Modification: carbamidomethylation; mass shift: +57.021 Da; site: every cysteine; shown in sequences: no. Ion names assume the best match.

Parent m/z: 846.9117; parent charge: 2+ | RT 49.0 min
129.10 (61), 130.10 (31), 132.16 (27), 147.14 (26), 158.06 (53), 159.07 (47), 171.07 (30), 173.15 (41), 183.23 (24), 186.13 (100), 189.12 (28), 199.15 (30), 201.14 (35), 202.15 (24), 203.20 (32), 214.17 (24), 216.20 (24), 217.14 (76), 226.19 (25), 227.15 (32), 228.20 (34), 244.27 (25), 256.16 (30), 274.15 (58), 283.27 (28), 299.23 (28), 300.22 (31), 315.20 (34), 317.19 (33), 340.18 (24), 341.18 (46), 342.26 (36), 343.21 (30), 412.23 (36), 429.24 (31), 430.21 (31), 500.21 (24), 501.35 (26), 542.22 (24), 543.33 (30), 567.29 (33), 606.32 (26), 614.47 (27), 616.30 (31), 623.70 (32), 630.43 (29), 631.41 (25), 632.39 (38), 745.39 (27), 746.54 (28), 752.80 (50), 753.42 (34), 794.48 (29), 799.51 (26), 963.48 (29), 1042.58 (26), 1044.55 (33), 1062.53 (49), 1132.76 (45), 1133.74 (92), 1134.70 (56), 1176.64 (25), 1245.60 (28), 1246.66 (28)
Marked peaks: 132.16 = y1; 189.12 = a2; 199.15 = b2-18; 203.20 = y2; 217.14 = b2; 256.16 = b3-18; 274.15 = b3; 299.23 = y3-18; 317.19 = y3; 412.23 = y4-18; 430.21 = y4 or b5-18; 500.21 = y5-17; 606.32 = a6; 614.47 = y11-18^2 or y6-17; 616.30 = b6-18; 631.41 = y6; 632.39 = b12^2; 963.48 = b9; 1042.58 = y10-17; 1044.55 = b10-18; 1062.53 = b10; 1176.64 = b11; 1245.60 = y11 or b12-18
Possible identities:
  TDGSSWSNKVNSINAL	firm
PTMs: none
Formula: C71H113N21O27
Precursor mass error: -1.6 ppm
Share of listed intensity explained: 34%
Backbone bonds with an ion: 9 of 15
Organism: Exaiptasia diaphana
Neutral mass: 1691.809 Da

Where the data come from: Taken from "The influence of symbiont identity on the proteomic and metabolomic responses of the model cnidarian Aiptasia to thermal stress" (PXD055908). The sample was sourced from Exaiptasia diaphana. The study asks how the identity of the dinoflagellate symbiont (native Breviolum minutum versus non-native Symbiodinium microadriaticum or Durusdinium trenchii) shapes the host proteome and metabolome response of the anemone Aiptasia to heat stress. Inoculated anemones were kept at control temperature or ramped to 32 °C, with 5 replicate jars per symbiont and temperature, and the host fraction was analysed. Experimental condition: material: host tissue fraction (symbionts removed). Proteolytic enzyme: trypsin. Acquisition details: instrument Orbitrap Fusion Lumos, fragmentation HCD. MS2 resolution: low (0.5 m/z tolerance).